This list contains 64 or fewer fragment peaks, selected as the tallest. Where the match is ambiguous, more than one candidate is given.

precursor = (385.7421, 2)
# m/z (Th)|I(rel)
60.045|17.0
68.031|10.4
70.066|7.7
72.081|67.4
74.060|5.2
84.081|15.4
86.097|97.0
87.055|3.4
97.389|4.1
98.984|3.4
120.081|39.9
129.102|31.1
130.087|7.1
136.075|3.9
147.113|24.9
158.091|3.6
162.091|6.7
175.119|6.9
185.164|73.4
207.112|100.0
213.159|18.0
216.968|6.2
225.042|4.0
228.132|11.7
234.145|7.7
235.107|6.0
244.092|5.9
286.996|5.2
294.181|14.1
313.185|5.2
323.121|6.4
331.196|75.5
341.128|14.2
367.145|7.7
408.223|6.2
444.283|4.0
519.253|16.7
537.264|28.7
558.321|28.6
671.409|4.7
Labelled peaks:
147.113	y1 +K
234.145	y2 +S
331.196	y3 +P
444.283	y4 +L
558.321	y5 +N
671.409	y6 +I
213.159	b2 +VI
129.102	y1-H2O
130.087	y1-NH3
313.185	y3-H2O
185.164	a2
228.132	IN internal
60.045	imm(S)
70.066	imm(P)
72.081	imm(V)
84.081	imm(K-NH3)
86.097	imm(L/I)
87.055	imm(N)
Rank 1: VINLPSK (99%)
Modified residues: none; Elemental formula: C35H63N9O10; Precursor mass error: -0.2 ppm; Cleavages seen: 6 of 6; Taxon: Saccharomyces cerevisiae; Observed mass: 769.470 Da; Residues the ladder does not order: none

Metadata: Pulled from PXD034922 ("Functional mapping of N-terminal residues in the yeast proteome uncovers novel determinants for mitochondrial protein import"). The origin of the sample is Saccharomyces cerevisiae. The sample: strain: BY4741; material: cells; genotype: NAT3-protein A tagged; treatment: bait Nat3p (NatB); extract: IgG affinity purification of translating ribosomes (sel-TRAP). The digesting enzyme was trypsin. The instrument in this experiment was Q Exactive; ions were fragmented by HCD.